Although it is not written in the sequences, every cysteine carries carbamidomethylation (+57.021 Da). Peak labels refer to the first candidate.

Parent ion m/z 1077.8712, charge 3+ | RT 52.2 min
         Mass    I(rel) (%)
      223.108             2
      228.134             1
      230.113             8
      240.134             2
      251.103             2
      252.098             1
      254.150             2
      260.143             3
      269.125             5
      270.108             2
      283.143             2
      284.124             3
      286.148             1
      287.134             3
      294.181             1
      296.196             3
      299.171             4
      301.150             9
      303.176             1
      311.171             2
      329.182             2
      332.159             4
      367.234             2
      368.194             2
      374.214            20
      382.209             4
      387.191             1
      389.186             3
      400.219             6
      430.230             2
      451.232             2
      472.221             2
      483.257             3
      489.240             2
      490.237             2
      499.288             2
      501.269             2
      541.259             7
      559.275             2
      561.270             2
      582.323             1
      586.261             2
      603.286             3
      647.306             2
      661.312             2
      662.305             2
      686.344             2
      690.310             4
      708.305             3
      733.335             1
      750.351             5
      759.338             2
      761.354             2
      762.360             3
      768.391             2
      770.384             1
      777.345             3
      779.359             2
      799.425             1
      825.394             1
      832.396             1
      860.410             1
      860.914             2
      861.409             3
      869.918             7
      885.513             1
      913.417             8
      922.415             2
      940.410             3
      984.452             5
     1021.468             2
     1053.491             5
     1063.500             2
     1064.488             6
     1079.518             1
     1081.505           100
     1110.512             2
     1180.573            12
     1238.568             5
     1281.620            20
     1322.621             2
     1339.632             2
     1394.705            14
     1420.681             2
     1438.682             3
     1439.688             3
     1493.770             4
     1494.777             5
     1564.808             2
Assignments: int. QT 230.113, int. GQT-H2O 269.125, y2-NH3 286.148, int. GQT 287.134, int. LGQ 299.171, int. TQA 301.150, y2 303.176, int. QTV-H2O 311.171, int. QTV 329.182, int. PAY 332.159, y3 374.214, int. LGQT 400.219, int. KETA 430.230, y4 489.240, y9++ 541.259, y5-NH3 586.261, y5 603.286, b12-H2O++ 661.312, y6 750.351, b7-H2O 759.338, b7 777.345, b15-H2O++ 825.394, b16-H2O++ 860.914, b16-NH3++ 861.409, b16++ 869.918, y7 913.417, b8 940.410, y8 984.452, b9 1053.491, y9-H2O 1063.500, y9 1081.505, b10 1110.512, y10 1180.573, b11 1238.568, y11 1281.620, y12 1394.705, b13-H2O 1420.681, b13 1438.682, b13 isotope 1439.688, y13 1493.770, y13 isotope 1494.777, y14 1564.808
Peptide matches:
* M(ox)KETAEAYLGQTVTQAVITVPAYFNDAQR, 99%
Mods: oxidation on M1
Precursor mass error: -0.0 ppm
Share of listed intensity explained: 75%
Bonds covered: 19 of 28
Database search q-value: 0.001
From protein: Chaperone protein DnaK (dnaK_1, A0A9W6GRY0)
Observed mass: 3230.592 Da
Residues the ladder does not order: M1-A7, T12-V13, T14-Q15, Q28-R29

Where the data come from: Sample details: organism: bioreactor microbial community (Methylocystis, Pseudoxanthomonas, Meiothermus); treatment: methane with selenate as electron acceptor. Protease used: trypsin. The instrument in this experiment was Q Exactive Plus; ions were fragmented by HCD.